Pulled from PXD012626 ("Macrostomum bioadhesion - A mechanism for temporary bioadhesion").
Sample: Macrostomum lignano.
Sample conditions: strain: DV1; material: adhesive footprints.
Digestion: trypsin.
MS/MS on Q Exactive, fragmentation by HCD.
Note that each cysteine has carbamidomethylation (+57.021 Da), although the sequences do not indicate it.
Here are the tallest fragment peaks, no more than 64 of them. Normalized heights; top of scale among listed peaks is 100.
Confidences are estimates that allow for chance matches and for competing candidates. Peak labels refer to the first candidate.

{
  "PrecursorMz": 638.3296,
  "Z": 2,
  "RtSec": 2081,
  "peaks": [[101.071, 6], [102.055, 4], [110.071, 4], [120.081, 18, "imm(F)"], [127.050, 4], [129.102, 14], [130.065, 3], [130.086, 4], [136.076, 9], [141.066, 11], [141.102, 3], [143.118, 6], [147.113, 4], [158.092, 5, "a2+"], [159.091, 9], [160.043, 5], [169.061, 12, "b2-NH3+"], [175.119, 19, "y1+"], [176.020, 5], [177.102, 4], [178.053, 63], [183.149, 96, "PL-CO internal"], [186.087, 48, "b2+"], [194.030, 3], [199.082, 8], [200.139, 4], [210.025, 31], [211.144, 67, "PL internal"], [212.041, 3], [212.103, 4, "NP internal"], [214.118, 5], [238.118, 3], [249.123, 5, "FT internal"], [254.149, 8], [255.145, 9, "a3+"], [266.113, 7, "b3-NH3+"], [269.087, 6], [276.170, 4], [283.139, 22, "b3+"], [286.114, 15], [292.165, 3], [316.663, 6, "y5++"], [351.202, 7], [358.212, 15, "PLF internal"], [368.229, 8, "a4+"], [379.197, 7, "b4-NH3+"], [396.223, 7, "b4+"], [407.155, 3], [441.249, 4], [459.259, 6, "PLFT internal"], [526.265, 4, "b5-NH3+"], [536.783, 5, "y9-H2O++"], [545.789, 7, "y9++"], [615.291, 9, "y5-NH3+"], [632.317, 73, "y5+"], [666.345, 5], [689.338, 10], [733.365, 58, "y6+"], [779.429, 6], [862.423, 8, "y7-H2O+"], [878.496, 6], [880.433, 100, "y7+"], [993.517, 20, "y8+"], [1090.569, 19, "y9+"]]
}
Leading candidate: ANPLFTPSCIR, very high, 99%
Modifications: only the fixed ones
Formula: C56H90N16O16S
Calculated mass: 1274.6441 Da
Precursor error: +0.4 ppm
Intensity explained: 69%
Bonds covered: 6 of 10
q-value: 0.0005